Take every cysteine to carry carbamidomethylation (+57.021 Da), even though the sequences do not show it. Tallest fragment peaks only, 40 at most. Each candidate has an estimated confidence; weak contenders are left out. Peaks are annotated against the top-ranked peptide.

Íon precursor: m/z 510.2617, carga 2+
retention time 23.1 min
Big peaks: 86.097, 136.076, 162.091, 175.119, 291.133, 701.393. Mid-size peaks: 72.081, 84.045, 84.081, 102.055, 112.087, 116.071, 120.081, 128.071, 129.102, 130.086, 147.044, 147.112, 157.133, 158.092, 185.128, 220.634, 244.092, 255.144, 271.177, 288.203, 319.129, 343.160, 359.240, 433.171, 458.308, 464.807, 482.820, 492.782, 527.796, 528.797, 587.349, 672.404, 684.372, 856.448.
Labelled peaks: 72.081 immonium V; 84.045 immonium E-H2O; 86.097 immonium L/I; 102.055 immonium E; 112.087 immonium R-NH3; 136.076 immonium Y; 157.133 AL-CO internal; 158.092 y1-NH3; 162.091 a1; 175.119 y1; 185.128 AL internal; 244.092 EN internal; 271.177 y2-NH3; 288.203 y2; 291.133 a2; 319.129 b2; 343.160 NEV internal; 359.240 y3; 433.171 b3; 458.308 y4; 587.349 y5; 684.372 y6-NH3; 701.393 y6
Putative peptide: (+26)-YENEVALR
Match probability: 60%
Neutral mass: 1018.509 Da

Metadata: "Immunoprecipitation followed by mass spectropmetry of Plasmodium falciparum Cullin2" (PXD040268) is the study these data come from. Species of origin: Plasmodium falciparum 3D7. Recorded for this sample: material: asexual blood-stage parasites (saponin-isolated); extract: anti-HA immunoprecipitate. Digested with trypsin. MS instrument: Q Exactive HF | fragmentation: HCD.